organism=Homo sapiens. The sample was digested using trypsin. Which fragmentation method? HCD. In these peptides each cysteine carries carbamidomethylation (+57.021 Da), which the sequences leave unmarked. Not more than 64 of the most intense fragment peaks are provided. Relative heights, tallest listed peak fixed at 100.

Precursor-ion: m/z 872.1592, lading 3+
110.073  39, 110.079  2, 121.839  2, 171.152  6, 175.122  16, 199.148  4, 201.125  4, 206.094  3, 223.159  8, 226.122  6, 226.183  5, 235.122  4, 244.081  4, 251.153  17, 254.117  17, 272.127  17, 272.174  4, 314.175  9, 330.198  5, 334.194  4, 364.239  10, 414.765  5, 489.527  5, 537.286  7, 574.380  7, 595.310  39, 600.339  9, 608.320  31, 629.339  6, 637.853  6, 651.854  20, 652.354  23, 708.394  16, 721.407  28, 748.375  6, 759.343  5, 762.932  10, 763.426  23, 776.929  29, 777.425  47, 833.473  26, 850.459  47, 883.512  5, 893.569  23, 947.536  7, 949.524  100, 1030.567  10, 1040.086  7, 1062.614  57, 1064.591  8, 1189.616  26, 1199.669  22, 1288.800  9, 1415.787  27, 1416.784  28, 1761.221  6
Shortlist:
#1 TSLPTPLRAHDILHLVELAAQYR: highly likely, 90%
Mods: none; Molecular formula: C118H192N34O33; Theoretical neutral mass: 2613.4391 Da; Error: +6.4 ppm; Explained intensity: 77%; From protein: 8-oxo-dGDP phosphatase NUDT18 (NUDT18, Q6ZVK8); Location: 148-170; Protein's organism: Homo sapiens; Observed mass: 2613.456 Da
Labelled peaks:
- y1, 175.12
- y4, 537.29
- y5, 608.32
- y6, 721.41
- y7, 850.46
- y8, 949.52
- y9, 1062.61
- y10, 1199.67
- y10^2, 600.34
- b11, 1189.62
- b11^2, 595.31
- b12^2, 651.85
- b13, 1415.79
- b13^2, 708.39
- b14^2, 776.93
- b15^2, 833.47
- b17^2, 947.54
- b19-H2O^2, 1030.57
- int. SL, 201.13
- int. LH-CO, 223.16
- int. LH, 251.15
- int. ELA, 314.18
- int. ILH, 364.24
- Imm-H, 110.07
- b12^2 M+1, 652.35
- b14^2 M+1, 777.43
- b13 M+1, 1416.78